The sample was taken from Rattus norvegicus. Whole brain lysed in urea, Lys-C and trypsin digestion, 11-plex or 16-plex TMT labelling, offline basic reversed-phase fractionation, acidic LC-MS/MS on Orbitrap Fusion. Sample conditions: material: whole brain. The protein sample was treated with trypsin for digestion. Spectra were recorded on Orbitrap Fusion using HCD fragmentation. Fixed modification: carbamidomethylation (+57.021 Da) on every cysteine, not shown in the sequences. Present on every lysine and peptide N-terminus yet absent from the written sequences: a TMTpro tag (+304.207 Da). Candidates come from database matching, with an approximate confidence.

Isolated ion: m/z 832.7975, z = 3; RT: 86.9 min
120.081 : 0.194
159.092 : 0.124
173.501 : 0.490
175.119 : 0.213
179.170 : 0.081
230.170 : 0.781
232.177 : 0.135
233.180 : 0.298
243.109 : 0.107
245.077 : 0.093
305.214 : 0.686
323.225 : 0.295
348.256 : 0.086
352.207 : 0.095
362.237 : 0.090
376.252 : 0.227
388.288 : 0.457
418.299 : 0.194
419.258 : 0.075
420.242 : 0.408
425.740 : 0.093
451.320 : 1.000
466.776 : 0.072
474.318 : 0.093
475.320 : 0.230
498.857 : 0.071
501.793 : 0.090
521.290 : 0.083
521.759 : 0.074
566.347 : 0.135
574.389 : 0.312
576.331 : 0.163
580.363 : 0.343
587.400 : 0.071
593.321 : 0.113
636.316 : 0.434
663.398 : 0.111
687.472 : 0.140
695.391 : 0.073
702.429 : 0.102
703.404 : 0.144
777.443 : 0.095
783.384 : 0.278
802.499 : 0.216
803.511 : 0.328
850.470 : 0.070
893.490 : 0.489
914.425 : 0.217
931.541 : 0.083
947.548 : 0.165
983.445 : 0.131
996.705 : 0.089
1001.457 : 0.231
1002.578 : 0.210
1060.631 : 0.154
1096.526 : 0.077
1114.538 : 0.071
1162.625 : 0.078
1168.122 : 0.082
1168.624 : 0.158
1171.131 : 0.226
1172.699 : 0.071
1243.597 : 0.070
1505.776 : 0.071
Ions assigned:
| m/z | ion |
|---|---|
| 451.320 | y1+ +K |
| 996.705 | y3+ +LK |
| 498.857 | y3++ |
| 420.242 | b1+ +D |
| 521.290 | b2+ +T |
| 636.316 | b3+ +D |
| 783.384 | b4+ +F |
| 914.425 | b5+ +M |
| 1001.457 | b6+ +S |
| 1114.538 | b7+ +L |
| 983.445 | b6-H2O+ |
| 1096.526 | b7-H2O+ |
| 120.081 | immonium F |
| 305.214 | intact tag |
Peptide candidates:
* DTDFMSLQEELKK: very high
Mods: only the fixed ones
Monoisotopic mass: 2495.3763 Da
Precursor error: -2.3 ppm
Intensity explained: 31%
Bonds covered: 9 of 12
Species: Rattus norvegicus
Precursor neutral mass: 2495.371 Da
Order taken from the database: Q8-E10, L11-K12
Probable second peptide in the scan: AVVLDEAISQSTQFHDK (3+), giving b2+ 475.320, y2+ 566.347, b3+ 574.389, b4+ 687.472, y3+ 703.404, b5+ 802.499, y4+ 850.470, b6+ 931.541, b7+ 1002.578